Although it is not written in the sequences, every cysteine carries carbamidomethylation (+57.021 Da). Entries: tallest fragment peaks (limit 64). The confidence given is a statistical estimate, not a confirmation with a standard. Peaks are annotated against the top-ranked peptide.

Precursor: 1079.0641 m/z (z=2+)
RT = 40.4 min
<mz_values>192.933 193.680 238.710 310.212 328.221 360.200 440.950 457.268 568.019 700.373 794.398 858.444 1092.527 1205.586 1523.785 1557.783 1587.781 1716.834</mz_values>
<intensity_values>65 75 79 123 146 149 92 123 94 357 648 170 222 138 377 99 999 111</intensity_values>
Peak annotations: y4 (360.200); y8 (700.373); y10 (858.444); y12 (1092.527); y13 (1205.586); y17 (1587.781); y17^2+ (794.398); y18 (1716.834); b3 (328.221); y17-CH4SO (1523.785); b3-H2O (310.212); LTLE internal (457.268)
Leading candidate: ILTLEPGDLLSM[+15.9949]GTPSGVGAGR
Reliability: fairly high
PTMs: oxidation on M12
Calculated monoisotopic mass: 2156.1147 Da
Matched intensity: 88%
Cleavages seen: 8 of 21

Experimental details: Material from Ferrimicrobium acidiphilum DSM 19497 was analysed. Experimental condition: strain: DSM 19497; material: cells. Digest: trypsin. Acquired on Orbitrap Fusion with HCD.